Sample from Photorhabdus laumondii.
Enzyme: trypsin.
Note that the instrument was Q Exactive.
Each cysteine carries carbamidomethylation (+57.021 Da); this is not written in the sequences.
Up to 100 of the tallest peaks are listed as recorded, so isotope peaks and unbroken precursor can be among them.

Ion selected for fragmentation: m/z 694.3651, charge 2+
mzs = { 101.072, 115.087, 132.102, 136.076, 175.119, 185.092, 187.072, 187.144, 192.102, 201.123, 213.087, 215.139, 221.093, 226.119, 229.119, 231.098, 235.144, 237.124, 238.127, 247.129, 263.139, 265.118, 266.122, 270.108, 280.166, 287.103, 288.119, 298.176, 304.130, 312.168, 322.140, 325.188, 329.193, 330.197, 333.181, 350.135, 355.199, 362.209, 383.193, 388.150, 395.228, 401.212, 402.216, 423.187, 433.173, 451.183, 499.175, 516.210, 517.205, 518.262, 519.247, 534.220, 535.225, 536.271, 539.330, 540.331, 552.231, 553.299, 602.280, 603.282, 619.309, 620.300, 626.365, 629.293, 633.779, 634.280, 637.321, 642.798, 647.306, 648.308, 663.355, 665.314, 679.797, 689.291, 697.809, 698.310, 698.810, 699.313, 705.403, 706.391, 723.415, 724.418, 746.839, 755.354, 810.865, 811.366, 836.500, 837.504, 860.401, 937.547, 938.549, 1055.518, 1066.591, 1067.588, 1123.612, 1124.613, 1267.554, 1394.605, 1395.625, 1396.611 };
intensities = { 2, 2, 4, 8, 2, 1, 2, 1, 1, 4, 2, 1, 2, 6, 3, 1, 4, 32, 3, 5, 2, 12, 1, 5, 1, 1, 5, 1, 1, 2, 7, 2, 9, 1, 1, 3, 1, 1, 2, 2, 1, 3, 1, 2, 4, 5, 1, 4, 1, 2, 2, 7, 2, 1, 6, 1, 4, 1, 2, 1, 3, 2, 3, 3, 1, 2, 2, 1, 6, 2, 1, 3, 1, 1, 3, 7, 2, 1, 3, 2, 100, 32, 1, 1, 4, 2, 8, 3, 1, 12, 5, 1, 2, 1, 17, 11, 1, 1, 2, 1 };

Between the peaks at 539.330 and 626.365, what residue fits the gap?
Taking the difference yields 87.035, in agreement with serine (S), residue mass 87.032.

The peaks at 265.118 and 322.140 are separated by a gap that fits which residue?
The step is 57.022; glycine (G) has residue mass 57.021 and matches it.

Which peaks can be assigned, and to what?
136.076 imm(Y) | 175.119 y1+ | 185.092 internal-PS | 187.072 internal-GE | 187.144 internal-TI-CO | 213.087 internal-ET-H2O | 215.139 internal-TI | 221.093 internal-YG | 231.098 internal-ET | 237.124 a2+ | 238.127 a2+ isotope | 265.118 b2+ | 266.122 b2+ isotope | 270.108 internal-GET-H2O | 280.166 internal-IPS-H2O | 288.119 internal-GET | 298.176 internal-IPS | 304.130 b3-H2O+ | 312.168 y3-NH3+ | 322.140 b3+ | 329.193 y3+ | 330.197 y3+ isotope | 350.135 internal-YGE | 362.209 y7++ | 395.228 internal-IPSP | 423.187 a4+ | 433.173 b4-H2O+ | 451.183 b4+ | 534.220 b5-H2O+ | 535.225 b5-H2O+ isotope | 539.330 y5+ | 540.331 y5+ isotope | 552.231 b5+ | 553.299 y11-H2O++ | 626.365 y6+ | 637.321 a6+ | 647.306 b6-H2O+ | 648.308 b6-H2O+ isotope | 665.314 b6+ | 705.403 y7-H2O+ | 706.391 y7-NH3+ | 723.415 y7+ | 724.418 y7+ isotope | 836.500 y8+ | 837.504 y8+ isotope | 937.547 y9+ | 938.549 y9+ isotope | 1066.591 y10+ | 1067.588 y10+ isotope | 1123.612 y11+ | 1124.613 y11+ isotope

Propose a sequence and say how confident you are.
TYGETIPSPLPGR (0.99)

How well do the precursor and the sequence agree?
The m/z should be 694.3644 in theory, so the error is +0.9 ppm.

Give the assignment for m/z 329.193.
m/z 329.193 is due to y3+, that is, the last 3 residues (PGR), charge 1+.